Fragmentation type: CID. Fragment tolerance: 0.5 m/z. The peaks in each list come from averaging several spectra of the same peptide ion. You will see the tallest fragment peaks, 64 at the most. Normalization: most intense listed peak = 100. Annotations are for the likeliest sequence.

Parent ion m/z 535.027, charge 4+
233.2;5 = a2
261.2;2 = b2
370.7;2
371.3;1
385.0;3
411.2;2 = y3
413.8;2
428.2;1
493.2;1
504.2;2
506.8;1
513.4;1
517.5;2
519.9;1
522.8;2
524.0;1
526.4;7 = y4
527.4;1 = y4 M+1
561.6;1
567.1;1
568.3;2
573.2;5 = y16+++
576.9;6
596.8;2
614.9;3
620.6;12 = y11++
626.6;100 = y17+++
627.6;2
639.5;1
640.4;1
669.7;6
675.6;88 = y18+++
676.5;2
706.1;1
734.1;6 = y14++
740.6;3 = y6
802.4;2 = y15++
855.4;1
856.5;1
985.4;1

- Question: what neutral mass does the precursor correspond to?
  2136.079 Da, calculated as (m/z − 1.00728) × 4.

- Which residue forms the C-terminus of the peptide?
  It is arginine (R).

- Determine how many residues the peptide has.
  Residues: 19.

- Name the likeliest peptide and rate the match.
  IFC[+57.0215]LHGGLSPSIDTLDHVR (0.99)

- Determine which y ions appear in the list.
  y3, y4, y6, y11, y14, y15, y16, y17 and y18.

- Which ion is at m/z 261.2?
  m/z 261.2 is b2: the first 2 residues (IF), charge 1+.

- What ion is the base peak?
  Assignment for m/z 626.6: y17+++, i.e. the last 17 residues (CLHGGLSPSIDTLDHVR), charge 3+.